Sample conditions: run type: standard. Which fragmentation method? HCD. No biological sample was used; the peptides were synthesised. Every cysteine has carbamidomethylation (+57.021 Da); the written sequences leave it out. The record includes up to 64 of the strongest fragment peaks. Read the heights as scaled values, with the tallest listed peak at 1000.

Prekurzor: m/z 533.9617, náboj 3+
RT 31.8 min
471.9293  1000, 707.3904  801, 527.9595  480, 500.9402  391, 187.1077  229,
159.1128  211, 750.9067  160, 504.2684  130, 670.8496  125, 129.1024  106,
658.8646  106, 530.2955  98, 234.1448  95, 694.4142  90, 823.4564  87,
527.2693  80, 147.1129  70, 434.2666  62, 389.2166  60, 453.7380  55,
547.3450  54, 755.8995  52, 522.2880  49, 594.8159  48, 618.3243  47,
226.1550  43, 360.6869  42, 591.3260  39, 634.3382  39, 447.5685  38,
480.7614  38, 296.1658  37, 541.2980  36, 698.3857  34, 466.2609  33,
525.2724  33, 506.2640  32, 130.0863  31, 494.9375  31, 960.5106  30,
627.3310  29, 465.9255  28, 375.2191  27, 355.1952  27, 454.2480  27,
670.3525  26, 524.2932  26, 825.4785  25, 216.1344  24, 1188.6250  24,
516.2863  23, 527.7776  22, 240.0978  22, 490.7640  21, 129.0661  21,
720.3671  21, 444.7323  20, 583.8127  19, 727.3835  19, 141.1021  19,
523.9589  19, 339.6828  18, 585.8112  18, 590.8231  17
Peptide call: VSPKEVHEFISISK
Probability correct: 99%
Chemical formula: C73H118N18O22
Precursor mass error: -2.2 ppm
Intensity explained: 82%
Bonds covered: 13 of 13
Measured neutral mass: 1598.863 Da
Assignments: y1 (147.1129), y2 (234.1448), y5 (547.3450), y6 (694.4142), y7 (823.4564), y8 (960.5106), y8++ (480.7614), y9++ (530.2955), y10 (1188.6250), y10++ (594.8159), y11++ (658.8646), y12++ (707.3904), y12+++ (471.9293), y13++ (750.9067), y13+++ (500.9402), b2 (187.1077), b5 (541.2980), b7++ (389.2166), b8++ (453.7380), b9++ (527.2693), b10++ (583.8127), b11++ (627.3310), b13++ (727.3835), y1-H2O (129.1024), y1-NH3 (130.0863), y2-H2O (216.1344), y10-H2O++ (585.8112), y12-H2O++ (698.3857), b8-H2O++ (444.7323), b11-H2O++ (618.3243), a2 (159.1128), precursor-H2O+++ (527.9595), int PK (226.1550), int PKE (355.1952), int PKEVH (591.3260), int PKEVHE (720.3671)